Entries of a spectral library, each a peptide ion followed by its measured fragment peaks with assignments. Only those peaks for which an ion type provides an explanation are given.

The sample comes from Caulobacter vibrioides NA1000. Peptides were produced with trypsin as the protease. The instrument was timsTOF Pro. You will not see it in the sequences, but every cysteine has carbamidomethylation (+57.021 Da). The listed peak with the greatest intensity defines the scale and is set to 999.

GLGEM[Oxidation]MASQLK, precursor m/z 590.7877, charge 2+
260.20,"122" <y2>
334.11,"129" <int(GEM[Oxidation])>
440.21,"347" <b5-CH4SO>
475.29,"653" <y4>
546.32,"708" <y5>
581.78,"180" <prec-H2O 2+>
677.36,"797" <y6>
760.40,"248" <y7-CH4SO>
824.40,"391" <y7>
946.46,"226" <y9-CH4SO>
992.45,"191" <y9-H2O>
1010.46,"999" <y9>
1180.57,"645" <prec>
Match confidence: 98%

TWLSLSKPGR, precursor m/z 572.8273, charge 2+
260.14,"433" <a2>
288.13,"552" <b2>
329.19,"107" <y3>
401.21,"78" <b3>
429.26,"70" <y8 2+>
457.28,"57" <y4>
513.30,"58" <y9-H2O 2+>
522.30,"140" <y9 2+>
544.32,"293" <y5>
564.32,"72" <prec-NH3 2+>
657.40,"433" <y6>
744.43,"999" <y7>
857.52,"490" <y8>
Match confidence: 99%

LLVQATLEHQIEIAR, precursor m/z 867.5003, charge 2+
326.24,"18" <b3>
341.22,"28" <int(LVQ)>
359.24,"20" <y3>
454.30,"22" <b4>
488.27,"14" <y4>
525.34,"39" <b5>
605.33,"19" <y10 2+>
608.38,"26" <b6-H2O>
729.42,"41" <y6>
978.51,"16" <y8-NH3>
995.52,"51" <y8>
1005.57,"10" <b9>
1108.60,"15" <y9>
1209.66,"27" <y10>
1210.65,"35" <y10 iso1>
1280.71,"12" <y11>
1408.75,"85" <y12>
1507.82,"131" <y13>
1733.99,"999" <prec>
Match confidence: 99%